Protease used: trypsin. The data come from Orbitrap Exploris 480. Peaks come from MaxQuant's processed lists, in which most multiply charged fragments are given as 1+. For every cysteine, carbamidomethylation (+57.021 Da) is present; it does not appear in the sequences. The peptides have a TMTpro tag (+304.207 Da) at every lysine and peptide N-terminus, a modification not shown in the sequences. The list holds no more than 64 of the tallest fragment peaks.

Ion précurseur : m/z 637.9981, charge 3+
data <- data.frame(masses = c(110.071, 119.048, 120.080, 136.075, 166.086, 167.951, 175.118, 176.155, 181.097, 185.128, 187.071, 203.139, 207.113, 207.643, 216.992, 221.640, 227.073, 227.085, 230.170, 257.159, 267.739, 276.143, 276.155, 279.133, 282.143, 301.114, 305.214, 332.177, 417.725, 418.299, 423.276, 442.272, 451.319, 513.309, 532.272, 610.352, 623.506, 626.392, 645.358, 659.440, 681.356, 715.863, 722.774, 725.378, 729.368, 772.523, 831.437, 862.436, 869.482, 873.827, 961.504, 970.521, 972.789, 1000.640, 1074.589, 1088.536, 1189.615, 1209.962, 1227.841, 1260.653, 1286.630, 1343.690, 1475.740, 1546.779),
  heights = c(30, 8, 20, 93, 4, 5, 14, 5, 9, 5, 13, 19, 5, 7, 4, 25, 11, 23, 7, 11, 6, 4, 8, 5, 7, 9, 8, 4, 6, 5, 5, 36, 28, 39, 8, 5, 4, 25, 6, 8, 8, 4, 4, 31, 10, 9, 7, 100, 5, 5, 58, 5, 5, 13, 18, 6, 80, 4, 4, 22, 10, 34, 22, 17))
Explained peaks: 203.139 [y2] | 610.352 [b3] | 725.378 [b4] | 862.436 [b5] | 961.504 [b6] | 1074.589 [b7] | 1189.615 [b8] | 1260.653 [b9] | 681.356 [b10++] | 1475.740 [b11] | 1546.779 [b12] | 185.128 [y2-H2O] | 1343.690 [b10-H2O] | 729.368 [b11-H2O++] | 187.071 [int. DA] | 110.071 [H immonium] | 120.080 [F immonium] | 136.075 [Y immonium] | 305.214 [intact tag]
Suggested sequence: AFSDHVLDATNAYAL (prob. 0.99)
Molecular formula: C80[13C]7H131N19[15N]2O27
Theoretical neutral mass: 1910.9699 Da
Precursor mass error: +1.4 ppm
Backbone bonds with an ion: 11 of 14
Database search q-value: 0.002
Neutral mass: 1910.972 Da
Cleavage: one end was not made by the enzyme
Order not fixed by the main ion series: A1-S3, A14-L15